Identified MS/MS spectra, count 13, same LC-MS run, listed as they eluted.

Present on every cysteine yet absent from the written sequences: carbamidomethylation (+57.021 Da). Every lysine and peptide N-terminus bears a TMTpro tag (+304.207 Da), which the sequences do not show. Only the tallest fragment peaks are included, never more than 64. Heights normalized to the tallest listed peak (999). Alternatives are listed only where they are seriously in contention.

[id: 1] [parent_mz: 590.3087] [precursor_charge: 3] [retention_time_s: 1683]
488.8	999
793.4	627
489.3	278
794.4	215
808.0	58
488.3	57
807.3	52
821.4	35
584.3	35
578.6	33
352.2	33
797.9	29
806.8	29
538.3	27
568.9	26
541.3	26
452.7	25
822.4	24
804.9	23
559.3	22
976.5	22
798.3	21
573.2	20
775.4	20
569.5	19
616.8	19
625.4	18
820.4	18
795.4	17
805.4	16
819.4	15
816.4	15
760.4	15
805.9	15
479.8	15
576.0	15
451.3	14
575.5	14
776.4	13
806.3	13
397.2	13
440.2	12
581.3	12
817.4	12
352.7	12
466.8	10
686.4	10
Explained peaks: 538.3 = y4+ | 793.4 = y7+ +PGT | 352.2 = b3++ +RLE | 976.5 = b6+ +GTD | 488.8 = b6++ | 797.9 = b12++ | 794.4 = y7+ 13C
ID: RLEGTDPGTFSER, 0.90

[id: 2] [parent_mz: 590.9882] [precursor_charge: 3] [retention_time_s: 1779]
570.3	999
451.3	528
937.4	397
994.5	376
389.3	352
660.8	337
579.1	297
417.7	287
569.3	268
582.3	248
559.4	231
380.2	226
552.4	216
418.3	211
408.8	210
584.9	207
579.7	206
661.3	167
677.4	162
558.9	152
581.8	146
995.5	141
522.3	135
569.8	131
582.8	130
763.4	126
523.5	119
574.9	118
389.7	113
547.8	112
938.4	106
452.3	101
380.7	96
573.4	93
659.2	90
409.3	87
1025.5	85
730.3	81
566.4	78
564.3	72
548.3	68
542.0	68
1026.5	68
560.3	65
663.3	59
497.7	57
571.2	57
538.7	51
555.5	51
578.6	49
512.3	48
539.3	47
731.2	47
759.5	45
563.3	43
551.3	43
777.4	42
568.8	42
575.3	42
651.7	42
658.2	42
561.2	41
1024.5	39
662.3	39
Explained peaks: 451.3 = y1+ +K | 552.4 = y2+ +T | 777.4 = y4+ +PQ | 389.3 = y4++ | 417.7 = y5++ +G | 547.8 = y7++ +PY | 677.4 = b3+ +QED | 937.4 = b5+ +PY | 994.5 = b6+ +G | 497.7 = b6++ | 660.8 = b9++ +PQT | 759.5 = y4-H2O+ | 452.3 = y1+ 13C | 938.4 = b5+ 13C | 995.5 = b6+ 13C
ID: QEDPYGPQTK, 0.98

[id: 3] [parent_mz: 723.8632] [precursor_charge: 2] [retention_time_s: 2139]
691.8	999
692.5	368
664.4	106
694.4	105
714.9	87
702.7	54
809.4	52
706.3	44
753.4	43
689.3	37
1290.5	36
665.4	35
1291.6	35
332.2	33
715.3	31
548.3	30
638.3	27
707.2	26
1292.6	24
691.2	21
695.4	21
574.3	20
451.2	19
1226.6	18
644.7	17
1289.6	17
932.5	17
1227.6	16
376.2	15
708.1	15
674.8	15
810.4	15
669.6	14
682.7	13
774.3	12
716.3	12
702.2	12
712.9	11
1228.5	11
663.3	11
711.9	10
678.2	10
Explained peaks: 694.4 = y6+ | 809.4 = y7+ +D | 638.3 = b3+ +AM[+15.9949]D | 753.4 = b4+ +D | 714.9 = parent-H2O++ | 695.4 = y6+ 13C | 810.4 = y7+ 13C
ID: AM[+15.9949]DDYSVIGR, 0.90

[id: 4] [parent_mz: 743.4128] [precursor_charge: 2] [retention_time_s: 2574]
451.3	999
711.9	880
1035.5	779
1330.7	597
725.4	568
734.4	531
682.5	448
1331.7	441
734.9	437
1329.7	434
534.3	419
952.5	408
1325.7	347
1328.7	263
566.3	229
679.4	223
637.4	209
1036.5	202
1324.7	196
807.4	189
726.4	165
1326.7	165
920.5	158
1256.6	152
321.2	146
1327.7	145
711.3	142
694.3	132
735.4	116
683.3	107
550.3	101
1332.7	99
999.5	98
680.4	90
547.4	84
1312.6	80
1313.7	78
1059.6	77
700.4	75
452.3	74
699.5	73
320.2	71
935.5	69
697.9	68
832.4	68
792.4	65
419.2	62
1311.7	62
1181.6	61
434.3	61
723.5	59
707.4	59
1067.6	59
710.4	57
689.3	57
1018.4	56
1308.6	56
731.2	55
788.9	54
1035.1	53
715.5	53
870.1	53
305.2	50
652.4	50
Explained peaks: 451.3 = y1+ +K | 566.3 = y2+ +D | 679.4 = y3+ +I | 792.4 = y4+ +I | 952.5 = y5+ +C | 1067.6 = y6+ +D | 419.2 = b1+ +N | 534.3 = b2+ +D | 694.3 = b3+ +C | 807.4 = b4+ +I | 920.5 = b5+ +I | 1035.5 = b6+ +D | 434.3 = y1-NH3+ | 935.5 = y5-NH3+ | 1018.4 = b6-NH3+ | 734.4 = parent-H2O++ | 452.3 = y1+ 13C | 680.4 = y3+ 13C | 1036.5 = b6+ 13C
ID: NDCIIDK, 0.99

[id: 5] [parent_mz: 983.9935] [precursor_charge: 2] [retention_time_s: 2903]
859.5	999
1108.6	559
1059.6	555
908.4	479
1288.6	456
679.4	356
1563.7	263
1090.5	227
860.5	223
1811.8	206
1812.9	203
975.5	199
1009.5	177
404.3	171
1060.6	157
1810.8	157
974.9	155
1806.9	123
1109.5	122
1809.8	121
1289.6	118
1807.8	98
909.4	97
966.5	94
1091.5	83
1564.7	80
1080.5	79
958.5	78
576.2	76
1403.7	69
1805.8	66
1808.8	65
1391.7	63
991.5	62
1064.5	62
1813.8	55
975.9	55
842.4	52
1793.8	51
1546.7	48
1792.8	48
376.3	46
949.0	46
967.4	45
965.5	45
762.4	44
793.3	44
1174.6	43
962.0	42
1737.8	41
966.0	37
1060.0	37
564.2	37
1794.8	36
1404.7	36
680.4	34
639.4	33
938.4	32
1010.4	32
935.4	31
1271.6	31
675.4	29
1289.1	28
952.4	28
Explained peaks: 576.2 = y5+ | 675.4 = y6+ +V | 762.4 = y7+ +S | 859.5 = y8+ +P | 958.5 = y9+ +V | 1059.6 = y10+ +T | 1174.6 = y11+ +D | 1288.6 = y12+ +N | 1403.7 = y13+ +D | 1563.7 = y14+ +C | 404.3 = b1+ +V | 564.2 = b2+ +C | 679.4 = b3+ +D | 793.3 = b4+ +N | 908.4 = b5+ +D | 1009.5 = b6+ +T | 1108.6 = b7+ +V | 1391.7 = b10+ +PSV | 1792.8 = b14+ | 842.4 = y8-NH3+ | 1271.6 = y12-NH3+ | 1546.7 = y14-NH3+ | 991.5 = b6-H2O+ | 1090.5 = b7-H2O+ | 376.3 = a1+ | 1080.5 = a7+ | 974.9 = parent-H2O++ | 680.4 = b3+ 13C | 860.5 = y8+ 13C | 909.4 = b5+ 13C | 1010.4 = b6+ 13C | 1109.5 = b7+ 13C | 1404.7 = y13+ 13C | 1564.7 = y14+ 13C | 1793.8 = b14+ 13C
ID: VCDNDTVPSVSSINR, 0.99

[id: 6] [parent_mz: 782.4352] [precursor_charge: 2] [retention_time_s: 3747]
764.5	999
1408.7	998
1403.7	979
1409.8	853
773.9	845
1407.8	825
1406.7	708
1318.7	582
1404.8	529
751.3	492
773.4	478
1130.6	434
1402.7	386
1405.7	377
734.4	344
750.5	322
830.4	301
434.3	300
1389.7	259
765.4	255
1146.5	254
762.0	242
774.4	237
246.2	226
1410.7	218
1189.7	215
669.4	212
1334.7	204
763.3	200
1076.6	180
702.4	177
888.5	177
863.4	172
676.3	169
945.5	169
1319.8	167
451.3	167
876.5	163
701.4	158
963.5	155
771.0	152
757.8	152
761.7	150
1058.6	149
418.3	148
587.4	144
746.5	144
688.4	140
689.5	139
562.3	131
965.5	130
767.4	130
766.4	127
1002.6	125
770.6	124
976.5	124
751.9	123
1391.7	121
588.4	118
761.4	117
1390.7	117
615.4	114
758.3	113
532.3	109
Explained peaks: 246.2 = y2+ +AR | 688.4 = y6+ | 888.5 = y8+ +SL | 1002.6 = y9+ +N | 1130.6 = y10+ +Q | 434.3 = b1+ +E | 562.3 = b2+ +Q | 676.3 = b3+ +N | 763.3 = b4+ +S | 876.5 = b5+ +L | 963.5 = b6+ +S | 1076.6 = b7+ +L | 1189.7 = b8+ +L | 1318.7 = b9+ +E | 1389.7 = b10+ +A | 746.5 = b4-NH3+ | 945.5 = b6-H2O+ | 1058.6 = b7-H2O+ | 773.4 = parent-H2O++ | 1319.8 = b9+ 13C | 1390.7 = b10+ 13C
ID: EQNSLSLLEAR, 0.99

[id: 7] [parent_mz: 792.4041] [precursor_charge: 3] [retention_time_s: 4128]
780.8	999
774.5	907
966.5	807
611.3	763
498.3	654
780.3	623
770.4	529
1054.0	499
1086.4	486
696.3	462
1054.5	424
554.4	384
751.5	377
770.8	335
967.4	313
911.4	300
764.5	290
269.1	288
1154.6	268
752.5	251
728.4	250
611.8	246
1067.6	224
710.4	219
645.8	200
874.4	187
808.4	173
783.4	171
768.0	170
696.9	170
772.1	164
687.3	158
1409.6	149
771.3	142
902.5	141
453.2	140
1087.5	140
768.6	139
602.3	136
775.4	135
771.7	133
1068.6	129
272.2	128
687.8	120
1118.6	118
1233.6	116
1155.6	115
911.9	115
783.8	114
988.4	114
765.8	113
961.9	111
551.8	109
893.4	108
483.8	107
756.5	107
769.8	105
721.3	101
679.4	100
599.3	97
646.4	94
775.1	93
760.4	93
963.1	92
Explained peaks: 269.1 = y2+ +HL | 453.2 = y4+ +AI | 554.4 = y5+ +T | 966.5 = y9+ | 483.8 = y9++ | 1067.6 = y10+ +T | 1154.6 = y11+ +S | 751.5 = b5+ | 808.4 = b6+ +G | 611.3 = b10++ | 1409.6 = b12+ +ST | 911.4 = b16++ | 961.9 = b17++ +T | 1054.0 = b19++ +AI | 602.3 = b10-H2O++ | 645.8 = b11-H2O++ | 696.3 = b12-H2O++ | 902.5 = b16-H2O++ | 988.4 = b18-H2O++ | 967.4 = y9+ 13C | 1068.6 = y10+ 13C | 1155.6 = y11+ 13C
ID: GSSSQGPSQTSTPTDVTAIHL, 0.90

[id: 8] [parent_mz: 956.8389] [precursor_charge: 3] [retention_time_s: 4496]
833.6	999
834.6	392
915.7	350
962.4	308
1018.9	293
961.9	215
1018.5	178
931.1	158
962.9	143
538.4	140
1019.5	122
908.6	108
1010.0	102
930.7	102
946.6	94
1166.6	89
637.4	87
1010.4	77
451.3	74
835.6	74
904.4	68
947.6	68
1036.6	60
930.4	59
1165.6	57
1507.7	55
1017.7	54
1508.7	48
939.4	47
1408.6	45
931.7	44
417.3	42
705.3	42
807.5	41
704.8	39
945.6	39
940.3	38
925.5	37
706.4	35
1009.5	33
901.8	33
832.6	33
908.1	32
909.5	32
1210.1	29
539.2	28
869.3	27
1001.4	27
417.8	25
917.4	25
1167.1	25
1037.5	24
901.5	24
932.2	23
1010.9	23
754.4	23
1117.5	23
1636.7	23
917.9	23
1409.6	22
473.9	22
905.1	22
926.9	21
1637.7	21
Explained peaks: 451.3 = y1+ +K | 538.4 = y2+ +S | 637.4 = y3+ +V | 833.6 = y5+ +PV | 417.3 = y5++ | 946.6 = y6+ +L | 473.9 = y6++ | 1017.7 = y7+ +A | 807.5 = b5+ | 1036.6 = b8+ +TGA | 1165.6 = b9+ +E | 1408.6 = b11+ +NE | 704.8 = b11++ | 1507.7 = b12+ +V | 754.4 = b12++ | 1636.7 = b13+ +E | 962.4 = b16++ +TNA | 1018.9 = b17++ +L | 1166.6 = b20++ +PVV | 1009.5 = b17-H2O++ | 908.6 = b6+ or y14-NH3++ | 539.2 = y2+ 13C | 834.6 = y5+ 13C | 947.6 = y6+ 13C | 1037.5 = b8+ 13C | 1409.6 = b11+ 13C | 1508.7 = b12+ 13C | 1637.7 = b13+ 13C
ID: GSEQTTGAENEVETNALPVVSK, 0.99

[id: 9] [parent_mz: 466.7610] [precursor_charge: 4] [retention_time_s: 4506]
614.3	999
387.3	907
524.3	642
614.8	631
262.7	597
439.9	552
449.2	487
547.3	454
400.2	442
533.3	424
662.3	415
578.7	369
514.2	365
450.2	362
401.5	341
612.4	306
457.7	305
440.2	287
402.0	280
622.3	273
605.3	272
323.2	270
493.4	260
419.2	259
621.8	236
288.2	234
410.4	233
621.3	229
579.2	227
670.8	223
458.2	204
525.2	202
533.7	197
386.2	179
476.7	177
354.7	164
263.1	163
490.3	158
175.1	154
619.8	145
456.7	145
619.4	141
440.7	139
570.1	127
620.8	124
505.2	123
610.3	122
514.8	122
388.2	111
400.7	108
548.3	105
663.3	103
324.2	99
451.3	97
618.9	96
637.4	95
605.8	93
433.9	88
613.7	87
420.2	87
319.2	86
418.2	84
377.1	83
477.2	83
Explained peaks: 175.1 = y1+ +R | 288.2 = y2+ +L | 387.3 = y3+ +V | 524.3 = y4+ +H | 637.4 = y5+ +I | 354.7 = y6++ +A | 419.2 = y7++ +E | 476.7 = y8++ +D | 533.3 = y9++ +L | 418.2 = b1+ +I | 547.3 = b2+ +E | 662.3 = b3+ +D | 400.2 = b4++ +H | 514.2 = b6++ +LD | 578.7 = b7++ +E | 614.3 = b8++ +A | 670.8 = b9++ +I | 388.2 = y3+ 13C | 525.2 = y4+ 13C | 548.3 = b2+ 13C | 663.3 = b3+ 13C
ID: IEDHLDEAIHVLR, 0.99

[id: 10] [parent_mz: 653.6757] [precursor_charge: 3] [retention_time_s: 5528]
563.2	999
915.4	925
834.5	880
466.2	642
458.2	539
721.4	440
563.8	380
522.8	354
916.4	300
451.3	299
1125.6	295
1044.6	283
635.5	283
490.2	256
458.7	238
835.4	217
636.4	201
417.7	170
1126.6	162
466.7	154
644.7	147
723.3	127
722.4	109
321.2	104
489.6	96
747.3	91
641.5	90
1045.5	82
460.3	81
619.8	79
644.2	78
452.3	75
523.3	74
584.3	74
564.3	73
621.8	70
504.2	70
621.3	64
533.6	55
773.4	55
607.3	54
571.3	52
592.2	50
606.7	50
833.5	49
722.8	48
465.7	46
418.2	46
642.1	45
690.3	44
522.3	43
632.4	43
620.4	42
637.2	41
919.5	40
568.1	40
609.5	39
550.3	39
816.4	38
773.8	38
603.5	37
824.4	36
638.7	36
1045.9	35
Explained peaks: 504.2 = y4+ | 690.3 = y5+ +W | 747.3 = y6+ +G | 915.4 = y8+ +PA | 458.2 = y8++ | 1125.6 = y10+ +PL | 563.2 = y10++ | 619.8 = y11++ +L | 721.4 = b4+ | 834.5 = b5+ +L | 417.7 = b5++ | 1044.6 = b7+ +PL | 522.8 = b7++ | 635.5 = b10++ +PAG | 816.4 = b5-H2O+ | 722.4 = b4+ 13C | 835.4 = b5+ 13C | 916.4 = y8+ 13C | 1045.5 = b7+ 13C | 1126.6 = y10+ 13C
ID: ESAELPLPAGWEEAR, 0.99

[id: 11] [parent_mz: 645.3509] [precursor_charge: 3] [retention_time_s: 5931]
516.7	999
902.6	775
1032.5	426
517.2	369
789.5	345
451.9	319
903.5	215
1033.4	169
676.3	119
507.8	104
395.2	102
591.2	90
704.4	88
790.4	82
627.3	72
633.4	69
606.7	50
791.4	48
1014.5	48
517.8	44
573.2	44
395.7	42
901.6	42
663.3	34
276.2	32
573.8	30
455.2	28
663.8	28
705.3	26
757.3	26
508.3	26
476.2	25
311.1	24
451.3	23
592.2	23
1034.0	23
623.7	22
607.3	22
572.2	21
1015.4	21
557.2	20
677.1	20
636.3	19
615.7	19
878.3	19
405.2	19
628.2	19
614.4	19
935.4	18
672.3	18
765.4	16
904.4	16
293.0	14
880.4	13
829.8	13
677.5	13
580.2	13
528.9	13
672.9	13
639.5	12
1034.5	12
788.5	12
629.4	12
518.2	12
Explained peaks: 276.2 = y2+ +TR | 476.2 = y4+ +AE | 591.2 = y5+ +D | 704.4 = y6+ +I | 935.4 = y9+ +GSS | 1032.5 = y10+ +P | 516.7 = y10++ | 676.3 = b3+ +IEE | 789.5 = b4+ +L | 395.2 = b4++ | 902.6 = b5+ +L | 451.9 = b5++ | 1014.5 = y10-H2O+ | 507.8 = y10-H2O++ | 592.2 = y5+ 13C | 677.1 = b3+ 13C | 705.3 = y6+ 13C | 790.4 = b4+ 13C | 903.5 = b5+ 13C | 1015.4 = y10-H2O+ 13C | 1033.4 = y10+ 13C
ID: IEELLPGSSIDAETR, 0.99

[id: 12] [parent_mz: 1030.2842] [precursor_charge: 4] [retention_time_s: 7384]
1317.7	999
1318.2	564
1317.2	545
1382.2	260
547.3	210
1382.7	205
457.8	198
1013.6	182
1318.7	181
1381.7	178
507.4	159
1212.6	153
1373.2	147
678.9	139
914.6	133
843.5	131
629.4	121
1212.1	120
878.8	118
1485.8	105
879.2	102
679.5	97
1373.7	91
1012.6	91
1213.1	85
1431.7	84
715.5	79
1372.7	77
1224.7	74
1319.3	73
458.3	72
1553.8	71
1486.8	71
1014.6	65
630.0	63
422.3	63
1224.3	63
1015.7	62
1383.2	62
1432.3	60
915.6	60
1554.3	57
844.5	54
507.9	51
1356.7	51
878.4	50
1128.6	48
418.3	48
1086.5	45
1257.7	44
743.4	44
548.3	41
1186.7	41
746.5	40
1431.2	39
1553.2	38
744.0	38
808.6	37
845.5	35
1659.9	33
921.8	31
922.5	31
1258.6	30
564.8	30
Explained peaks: 746.5 = y6+ | 1212.6 = y20++ | 1317.2 = y22++ +PL | 1382.2 = y23++ +E | 1431.2 = y24++ +V | 1553.8 = y26++ +DE | 418.3 = b1+ +I | 547.3 = b2+ +E | 715.5 = b4+ +PA | 843.5 = b5+ +Q | 914.6 = b6+ +A | 457.8 = b6++ | 1013.6 = b7+ +V | 507.4 = b7++ | 1128.6 = b8+ +D | 1257.7 = b9+ +E | 629.4 = b9++ | 1356.7 = b10+ +V | 678.9 = b10++ | 1485.8 = b11+ +E | 1372.7 = y23-H2O++ | 878.8 = y22+++ or y15++ | 548.3 = b2+ 13C | 844.5 = b5+ 13C | 915.6 = b6+ 13C | 1014.6 = b7+ 13C | 1258.6 = b9+ 13C
ID: IEPAQAVDEVEPLPEDYYTRPVNLTEVTTLQQR, 0.90

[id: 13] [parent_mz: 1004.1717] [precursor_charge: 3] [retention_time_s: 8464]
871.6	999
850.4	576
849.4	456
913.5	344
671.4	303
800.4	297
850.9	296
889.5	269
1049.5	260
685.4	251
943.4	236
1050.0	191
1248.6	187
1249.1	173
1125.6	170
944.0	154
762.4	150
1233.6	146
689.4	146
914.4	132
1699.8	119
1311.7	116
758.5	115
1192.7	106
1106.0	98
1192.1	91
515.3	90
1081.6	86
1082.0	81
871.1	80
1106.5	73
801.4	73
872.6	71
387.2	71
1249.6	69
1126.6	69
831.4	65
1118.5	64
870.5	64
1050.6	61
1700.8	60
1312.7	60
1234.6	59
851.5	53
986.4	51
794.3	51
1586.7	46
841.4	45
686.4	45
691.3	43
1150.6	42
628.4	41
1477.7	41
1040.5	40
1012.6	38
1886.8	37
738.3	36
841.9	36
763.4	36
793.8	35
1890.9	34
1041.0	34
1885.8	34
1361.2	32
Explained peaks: 387.2 = y3+ +DPR | 515.3 = y4+ +Q | 628.4 = y5+ +I | 685.4 = y6+ +G | 800.4 = y7+ +D | 913.5 = y8+ +L | 1012.6 = y9+ +V | 1125.6 = y10+ +L | 1311.7 = y11+ +W | 889.5 = y15++ | 1081.6 = y19++ | 691.3 = b4+ | 762.4 = b5+ +A | 849.4 = b6+ +S | 1118.5 = b9+ +PGD | 1233.6 = b10+ +D | 1586.7 = b13+ +PQQ | 793.8 = b13++ | 1699.8 = b14+ +L | 850.4 = b14++ | 1885.8 = b15+ +W | 943.4 = b15++ | 1049.5 = b17++ +LV | 1106.0 = b18++ +L | 1192.1 = b20++ +DG | 1248.6 = b21++ +I | 831.4 = b6-H2O+ | 1040.5 = b17-H2O++ | 1361.2 = b23-H2O++ | 686.4 = y6+ 13C | 763.4 = b5+ 13C | 801.4 = y7+ 13C | 914.4 = y8+ 13C | 1126.6 = y10+ 13C | 1234.6 = b10+ 13C | 1700.8 = b14+ 13C | 1886.8 = b15+ 13C
ID: EAGEASPGDDPQQLWLVLDGIQDPR, 0.99

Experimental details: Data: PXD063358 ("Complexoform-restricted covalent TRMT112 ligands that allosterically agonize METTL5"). This sample is of Homo sapiens origin. Ramos cells treated with competitors (50 µM, 3 h) then alkyne probes (10 µM, 1 h); lysate click-conjugated to biotin-azide, streptavidin-enriched, on-bead trypsin digest, TMT labelled, fractionated; C18 nanoLC, Orbitrap MS3-based TMT quantification. Sample conditions: strain: Ramos; material: cells; extract: streptavidin enrichment of probe-labelled proteins (protein-directed ABPP); method: TMT multiplex, MS3, Orbitrap; multiplexed conditions: DMSO or competitors FWG-1A, FWG-1B, FWG-2A, FWG-2B (50 µM, 3 h) followed by alkyne probes FWG-3A, FWG-3B, FWG-4A, FWG-4B (10 µM, 1 h); fraction: 05. Proteins were subjected to digestion with trypsin. Fragmentation: CID. The fragment scans are low resolution (about ±0.5 m/z).